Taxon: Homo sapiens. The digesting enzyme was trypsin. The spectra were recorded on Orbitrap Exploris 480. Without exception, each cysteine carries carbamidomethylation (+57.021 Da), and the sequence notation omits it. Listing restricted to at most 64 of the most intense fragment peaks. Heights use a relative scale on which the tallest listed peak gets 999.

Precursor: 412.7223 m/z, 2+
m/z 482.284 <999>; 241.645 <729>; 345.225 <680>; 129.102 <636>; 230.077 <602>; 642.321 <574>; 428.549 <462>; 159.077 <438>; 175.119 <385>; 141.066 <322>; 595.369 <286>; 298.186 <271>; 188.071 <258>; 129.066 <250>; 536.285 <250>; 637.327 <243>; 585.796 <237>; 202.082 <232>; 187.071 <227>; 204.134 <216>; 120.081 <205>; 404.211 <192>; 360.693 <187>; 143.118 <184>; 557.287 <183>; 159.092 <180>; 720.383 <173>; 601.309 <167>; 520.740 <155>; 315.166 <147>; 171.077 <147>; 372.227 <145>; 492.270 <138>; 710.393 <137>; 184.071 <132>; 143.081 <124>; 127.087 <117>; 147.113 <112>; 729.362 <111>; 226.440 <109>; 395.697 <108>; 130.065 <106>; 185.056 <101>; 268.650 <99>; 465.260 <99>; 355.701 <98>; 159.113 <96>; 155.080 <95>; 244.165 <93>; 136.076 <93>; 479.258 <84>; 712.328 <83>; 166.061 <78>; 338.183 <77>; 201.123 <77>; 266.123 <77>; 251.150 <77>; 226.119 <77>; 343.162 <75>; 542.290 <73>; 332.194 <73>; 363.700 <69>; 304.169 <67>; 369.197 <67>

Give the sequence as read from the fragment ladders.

The precursor m/z of 412.7223 at charge 2+ translates to a neutral mass of 823.430 Da.

y series, C-terminal residue first, counted from water plus a proton (19.018):
y1 175.119: +156.101 = R
y3 345.225: +170.106 = possibly A + V, or G + L/I
y4 482.284: +137.059 = H
y5 595.369: +113.085 = L/I
y6 710.393: +115.024 = D
Gap between the last y ion and the whole peptide (MH+): 114.04 = N

With a proton (1.007) as the starting point, the b ladder from the N-terminus reads:
b2 230.077: +229.070 = possibly D + N
b3 343.162: +113.085 = L/I

That gives NDLH<gap 170.106>R; these steps do not settle the rest. Each L may be isoleucine.

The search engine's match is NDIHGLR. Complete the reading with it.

170.106 = GL (calculated 170.106)
Whole peptide: calculated 823.430 Da, measured 823.430.

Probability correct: 95%
Interpreted peaks: y1 (175.12), y3 (345.23), y4 (482.28), y4(2+) (241.65), y5 (595.37), y5(2+) (298.19), y6 (710.39), y6(2+) (355.70), b2 (230.08), b3 (343.16), y4-17 (465.26), a2 (202.08), a3 (315.17), p-17(2+) (404.21)